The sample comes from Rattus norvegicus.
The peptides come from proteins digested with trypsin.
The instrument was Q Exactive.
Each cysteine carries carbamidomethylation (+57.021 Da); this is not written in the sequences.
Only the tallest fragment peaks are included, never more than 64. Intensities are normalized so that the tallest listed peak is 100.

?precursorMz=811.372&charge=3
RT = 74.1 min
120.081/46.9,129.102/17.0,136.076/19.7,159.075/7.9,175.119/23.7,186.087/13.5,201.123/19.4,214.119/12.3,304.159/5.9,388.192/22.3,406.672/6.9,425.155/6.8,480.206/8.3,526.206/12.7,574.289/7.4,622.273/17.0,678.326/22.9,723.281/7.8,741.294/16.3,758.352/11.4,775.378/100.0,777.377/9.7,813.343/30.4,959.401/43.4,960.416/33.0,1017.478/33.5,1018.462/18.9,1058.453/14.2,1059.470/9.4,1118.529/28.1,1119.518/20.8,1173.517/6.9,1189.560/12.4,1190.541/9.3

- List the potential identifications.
  (+42.01)-MNHTSQAFVNAATGGQPPNYER
Conf.: confident, 99%
Lower-ranked matches: nothing close

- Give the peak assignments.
  y1 = 175.119, y2 = 304.159, y5 = 678.326, y6 = 775.378, y6^2 = 388.192, y9 = 1017.478, y10 = 1118.529, y11 = 1189.560, b3 = 425.155, b4 = 526.206, b6 = 741.294, b7^2 = 406.672, b8 = 959.401, b8^2 = 480.206, b9 = 1058.453, b11^2 = 622.273, y6-NH3 = 758.352, b6-H2O = 723.281, int TG = 159.075, int NA = 186.087, int VN = 214.119, imm. F = 120.081, imm. Y = 136.076

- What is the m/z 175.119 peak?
  mz=175.119; ion=y1; description=the last residue (R), charge 1+

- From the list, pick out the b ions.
  b3, b4, b6, b7, b8, b9 and b11.

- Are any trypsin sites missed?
  No site was missed.